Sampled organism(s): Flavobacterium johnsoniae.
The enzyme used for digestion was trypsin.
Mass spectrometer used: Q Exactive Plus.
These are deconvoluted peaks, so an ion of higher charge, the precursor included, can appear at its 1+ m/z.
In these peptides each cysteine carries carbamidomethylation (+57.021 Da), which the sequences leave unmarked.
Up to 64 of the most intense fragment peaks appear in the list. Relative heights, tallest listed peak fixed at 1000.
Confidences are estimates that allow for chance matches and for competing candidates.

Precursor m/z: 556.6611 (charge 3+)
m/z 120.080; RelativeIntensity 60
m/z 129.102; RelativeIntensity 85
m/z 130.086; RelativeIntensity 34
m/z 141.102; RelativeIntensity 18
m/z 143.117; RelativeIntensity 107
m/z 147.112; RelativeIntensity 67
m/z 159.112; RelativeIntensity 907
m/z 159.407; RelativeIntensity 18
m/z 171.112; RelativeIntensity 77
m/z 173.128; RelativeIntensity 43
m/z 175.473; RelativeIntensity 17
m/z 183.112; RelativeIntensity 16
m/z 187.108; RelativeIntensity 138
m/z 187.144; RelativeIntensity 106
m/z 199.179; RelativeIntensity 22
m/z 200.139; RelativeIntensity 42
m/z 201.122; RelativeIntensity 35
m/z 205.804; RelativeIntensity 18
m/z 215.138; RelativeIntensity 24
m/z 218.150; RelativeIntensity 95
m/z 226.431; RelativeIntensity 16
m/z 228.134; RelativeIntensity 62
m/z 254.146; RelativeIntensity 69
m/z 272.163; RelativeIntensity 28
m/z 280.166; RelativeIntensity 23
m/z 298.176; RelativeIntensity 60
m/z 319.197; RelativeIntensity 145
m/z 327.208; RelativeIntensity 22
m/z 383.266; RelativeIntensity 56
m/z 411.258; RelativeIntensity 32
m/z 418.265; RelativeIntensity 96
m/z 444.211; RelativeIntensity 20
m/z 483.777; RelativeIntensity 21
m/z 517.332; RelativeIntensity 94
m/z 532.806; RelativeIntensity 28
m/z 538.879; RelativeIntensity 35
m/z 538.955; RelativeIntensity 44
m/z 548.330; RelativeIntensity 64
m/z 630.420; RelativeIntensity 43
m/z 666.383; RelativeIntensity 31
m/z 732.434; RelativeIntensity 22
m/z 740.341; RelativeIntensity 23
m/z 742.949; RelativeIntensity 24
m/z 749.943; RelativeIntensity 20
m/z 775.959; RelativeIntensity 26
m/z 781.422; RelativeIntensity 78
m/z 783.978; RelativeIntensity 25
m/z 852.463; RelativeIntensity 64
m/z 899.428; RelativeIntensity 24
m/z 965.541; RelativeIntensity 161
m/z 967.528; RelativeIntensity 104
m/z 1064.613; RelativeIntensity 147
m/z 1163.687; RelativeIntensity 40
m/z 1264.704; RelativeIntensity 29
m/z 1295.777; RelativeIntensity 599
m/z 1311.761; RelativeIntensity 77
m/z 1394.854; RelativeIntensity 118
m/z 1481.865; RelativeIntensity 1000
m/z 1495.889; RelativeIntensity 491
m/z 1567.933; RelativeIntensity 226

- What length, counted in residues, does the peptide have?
  It has 16 residues.

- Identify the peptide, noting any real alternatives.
  SVGIRPLEDAIVVTAK 0.99

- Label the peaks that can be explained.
  147.112 (y1) | 218.150 (y2) | 319.197 (y3) | 418.265 (y4) | 517.332 (y5) | 630.420 (y6) | 1311.761 (y12) | 1481.865 (y14) | 187.108 (b2) | 129.102 (y1-H2O) | 130.086 (y1-NH3) | 200.139 (y2-H2O) | 201.122 (y2-NH3) | 732.434 (y14-H2O^2) | 666.383 (b13-H2O^2) | 159.112 (a2) | 143.117 (int(GI-CO)) | 171.112 (int(GI)) | 383.266 (int(AIVV))

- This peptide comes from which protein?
  Iron complex outermembrane recepter protein (SAMN05444388_104265, A0A1M5MQV2), residues 79 to 94.

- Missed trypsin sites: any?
  Count: 0.

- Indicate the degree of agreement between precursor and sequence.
  Using the theoretical m/z of 556.6612, one obtains an error of -0.2 ppm.